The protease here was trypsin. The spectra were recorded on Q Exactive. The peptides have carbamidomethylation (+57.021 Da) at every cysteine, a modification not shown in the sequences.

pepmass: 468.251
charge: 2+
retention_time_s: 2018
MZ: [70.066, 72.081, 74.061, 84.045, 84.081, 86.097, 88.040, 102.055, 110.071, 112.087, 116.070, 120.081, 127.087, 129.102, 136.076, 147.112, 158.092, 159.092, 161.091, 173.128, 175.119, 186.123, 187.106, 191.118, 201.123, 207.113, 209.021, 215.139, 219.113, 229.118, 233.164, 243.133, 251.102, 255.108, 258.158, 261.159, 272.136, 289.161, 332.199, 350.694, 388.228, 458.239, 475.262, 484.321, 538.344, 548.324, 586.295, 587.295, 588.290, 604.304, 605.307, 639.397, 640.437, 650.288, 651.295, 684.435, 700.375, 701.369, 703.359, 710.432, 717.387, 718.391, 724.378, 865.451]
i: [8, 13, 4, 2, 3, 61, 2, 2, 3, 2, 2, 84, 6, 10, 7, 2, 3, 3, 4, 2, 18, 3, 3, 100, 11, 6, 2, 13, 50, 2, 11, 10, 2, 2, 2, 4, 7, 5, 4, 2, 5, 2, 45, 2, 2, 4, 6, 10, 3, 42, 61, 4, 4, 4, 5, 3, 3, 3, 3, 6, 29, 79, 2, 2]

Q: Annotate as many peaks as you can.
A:
175.119: y1
289.161: y2
388.228: y3
475.262: y4
604.304: y5
717.387: y6
219.113: b2
332.199: b3
158.092: y1-NH3
272.136: y2-NH3
458.239: y4-NH3
586.295: y5-H2O
191.118: a2
187.106: int SV
215.139: int LE-CO
233.164: int FL-CO
243.133: int LE
261.159: int FL
72.081: imm. V
84.045: imm. E-H2O
86.097: imm. L/I
102.055: imm. E
112.087: imm. R-NH3
120.081: imm. F

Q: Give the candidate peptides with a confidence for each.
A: AFLESVNR
Confidence: very strong